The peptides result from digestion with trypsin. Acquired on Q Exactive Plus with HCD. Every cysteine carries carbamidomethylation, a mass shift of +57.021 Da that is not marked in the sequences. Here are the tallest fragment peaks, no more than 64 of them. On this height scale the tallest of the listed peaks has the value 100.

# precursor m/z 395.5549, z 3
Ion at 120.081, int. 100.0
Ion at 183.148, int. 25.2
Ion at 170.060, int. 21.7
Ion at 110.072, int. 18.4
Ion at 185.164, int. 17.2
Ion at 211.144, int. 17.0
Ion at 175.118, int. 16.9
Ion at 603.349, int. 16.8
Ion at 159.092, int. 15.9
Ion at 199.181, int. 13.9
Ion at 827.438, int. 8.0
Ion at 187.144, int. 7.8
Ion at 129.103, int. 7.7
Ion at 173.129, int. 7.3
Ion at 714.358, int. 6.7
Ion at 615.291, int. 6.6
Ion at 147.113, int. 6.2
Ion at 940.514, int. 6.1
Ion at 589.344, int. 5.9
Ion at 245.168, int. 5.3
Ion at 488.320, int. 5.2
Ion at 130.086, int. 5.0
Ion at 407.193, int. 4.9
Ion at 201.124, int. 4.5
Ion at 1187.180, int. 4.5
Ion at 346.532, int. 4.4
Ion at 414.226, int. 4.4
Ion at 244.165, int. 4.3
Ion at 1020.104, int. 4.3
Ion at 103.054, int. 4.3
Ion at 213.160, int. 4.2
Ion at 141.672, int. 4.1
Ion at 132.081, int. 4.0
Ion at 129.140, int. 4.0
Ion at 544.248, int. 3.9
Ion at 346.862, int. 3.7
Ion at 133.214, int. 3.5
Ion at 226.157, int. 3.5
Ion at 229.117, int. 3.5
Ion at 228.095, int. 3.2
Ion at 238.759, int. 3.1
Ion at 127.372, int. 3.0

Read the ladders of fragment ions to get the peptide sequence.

The 3+ precursor at m/z 395.5549 corresponds to a neutral mass of 1183.643 Da.

Reading the y ions from the C-terminus, with water plus a proton (19.018) as the start:
y1 147.113: +128.095 = K
y3 407.193: +260.080 = a gap consistent with E + M
y4 544.248: +137.055 = H
y5 615.291: +71.043 = A
y6 714.358: +99.067 = V
y7 827.438: +113.080 = L/I
y8 940.514: +113.076 = L/I
Delta mass, final y ion to intact peptide (MH+): 244.14 = a gap consistent with F + P, or L/I + M

Reading, N- to C-terminus: [244.14 Da]LLVAH[260.080 Da]K (unresolved stretches are given as masses). Leu and Ile weigh the same, so both are written L.

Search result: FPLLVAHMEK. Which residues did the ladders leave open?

Gap 244.14 -> FP (244.121)
Gap 260.080 -> ME (260.083)
Calculated mass 1183.642 Da; observed 1183.643 Da.

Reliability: 99%
Fragment matches: 120.08: imm. F, 183.15: int. PL-CO, 110.07: imm. H, 185.16: int. LV-CO, 211.14: int. PL, 827.44: y7+, 129.10: y1-H2O+, 714.36: y6+, 615.29: y5+, 147.11: y1+, 940.51: y8+, 130.09: y1-NH3+, 407.19: y3+, 346.53: y9+++, 414.23: y7++, 213.16: int. LV, 544.25: y4+